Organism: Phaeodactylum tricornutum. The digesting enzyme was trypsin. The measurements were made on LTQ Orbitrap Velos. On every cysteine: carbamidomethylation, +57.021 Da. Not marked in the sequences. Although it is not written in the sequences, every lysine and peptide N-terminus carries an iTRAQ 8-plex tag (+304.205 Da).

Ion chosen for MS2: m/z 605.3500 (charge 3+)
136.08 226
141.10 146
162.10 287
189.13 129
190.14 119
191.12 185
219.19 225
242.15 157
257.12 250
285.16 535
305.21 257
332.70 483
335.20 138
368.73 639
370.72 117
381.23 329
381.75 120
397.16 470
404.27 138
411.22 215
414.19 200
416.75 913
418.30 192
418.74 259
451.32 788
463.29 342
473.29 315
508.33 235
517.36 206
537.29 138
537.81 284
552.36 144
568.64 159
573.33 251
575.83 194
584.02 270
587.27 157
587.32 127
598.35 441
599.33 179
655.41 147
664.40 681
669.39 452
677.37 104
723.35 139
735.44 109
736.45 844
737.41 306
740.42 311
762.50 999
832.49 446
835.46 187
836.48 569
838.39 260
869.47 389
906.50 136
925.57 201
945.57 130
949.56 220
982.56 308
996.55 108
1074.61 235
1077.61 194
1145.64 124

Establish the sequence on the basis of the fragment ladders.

Precursor record: m/z 605.3500 | charge 3+ | neutral mass 1813.028 Da.

y ions read from the C-terminal end; the starting point is water plus a proton (19.018):
y1 451.32: +432.30 = K(+304.21)
y2 598.35: +147.03 = M(+15.99)
y3 669.39: +71.04 = A
y4 740.42: +71.03 = A
y5 869.47: +129.05 = E
y6 982.56: +113.09 = L/I
Last y ion to whole peptide (MH+): 831.48 = residues left unassigned

b series from the N-terminal end, starting value H+ (1.007):
b1 404.27: +403.26 = V with the terminal +304.21
b2 517.36: +113.09 = L/I
b3 664.40: +147.04 = M(+15.99)
b5 832.49: +168.09 = possibly A + P
b6 945.57: +113.08 = L/I
b7 1074.61: +129.04 = E
b8 1145.64: +71.03 = A
From the last b ion up to MH+ less water: 650.38 = residues left unassigned

Together the steps give VLM(ox)<168.09>LEAAM(ox)K, with each open stretch written as its mass. Each L may be isoleucine.

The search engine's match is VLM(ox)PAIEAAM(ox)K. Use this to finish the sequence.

PA weighs 168.090, for the gap of 168.09.
Calculated mass 1813.030 Da; observed 1813.028 Da.

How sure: 99%
Annotated peaks: y1 451.32 | y2 598.35 | y3 669.39 | y3^2+ 335.20 | y4 740.42 | y4^2+ 370.72 | y5 869.47 | y6 982.56 | y8^2+ 575.83 | b1 404.27 | b2 517.36 | b3 664.40 | b5 832.49 | b6 945.57 | b7 1074.61 | b8 1145.64 | precursor-64^3+ 584.02 | int(PAIE) 411.22 | intact tag 305.21